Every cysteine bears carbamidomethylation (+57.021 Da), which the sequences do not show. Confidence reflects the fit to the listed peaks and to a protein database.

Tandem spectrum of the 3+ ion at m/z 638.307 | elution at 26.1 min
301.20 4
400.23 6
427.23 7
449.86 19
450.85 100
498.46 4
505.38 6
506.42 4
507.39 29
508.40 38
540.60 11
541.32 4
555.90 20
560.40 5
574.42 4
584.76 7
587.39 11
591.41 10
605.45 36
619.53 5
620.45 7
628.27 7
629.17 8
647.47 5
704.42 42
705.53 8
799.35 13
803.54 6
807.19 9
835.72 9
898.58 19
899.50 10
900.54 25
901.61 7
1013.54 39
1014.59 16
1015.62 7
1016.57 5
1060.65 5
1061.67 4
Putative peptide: VRTDDPDVDPVGSCVGPK [almost certain, 99%]
Modified residues: only the fixed ones; Elemental formula: C79H129N23O30S; Monoisotopic mass: 1911.8996 Da; Bonds covered: 10 of 17; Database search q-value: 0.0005; From protein: Transcription termination/antitermination protein NusA (nusA, P32727); Residues: 237-254; Taxon: Bacillus subtilis; Stretches of unproven order: V1-D5, P6-D7, C14-V15, P17-K18
Annotated peaks:
* 301.20 = y3
* 449.86 = b8 2+
* 450.85 = y9 2+
* 498.46 = b9-H2O 2+
* 507.39 = b9 2+
* 508.40 = y10 2+
* 555.90 = b10 2+
* 560.40 = y5
* 587.39 = b5
* 605.45 = b11 2+
* 647.47 = y6
* 704.42 = y7
* 705.53 = y7 iso1
* 799.35 = b7
* 803.54 = y8
* 807.19 = b15 2+
* 835.72 = b16 2+
* 898.58 = b8
* 899.50 = b8 iso1
* 900.54 = y9
* 901.61 = y9 iso1
* 1013.54 = b9
* 1014.59 = b9 iso1

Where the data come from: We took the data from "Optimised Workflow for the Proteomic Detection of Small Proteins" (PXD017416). Source species: Bacillus subtilis subsp. subtilis str. 168. It compares small protein enrichment on small-pore solid phase material, alternative proteases to trypsin (Lys-C, Arg-C, chymotrypsin) and a proteogenomic search database, and applies the protocol to cells grown under 14 conditions. Experimental condition: strain: 168 trp+; material: cells (intracellular proteins); extract: Lys-C digest; method: LTQ Orbitrap Elite, CID. Digestion of the proteins employed trypsin. Precursors were fragmented using CID. The fragment scans are low resolution (about ±0.5 m/z).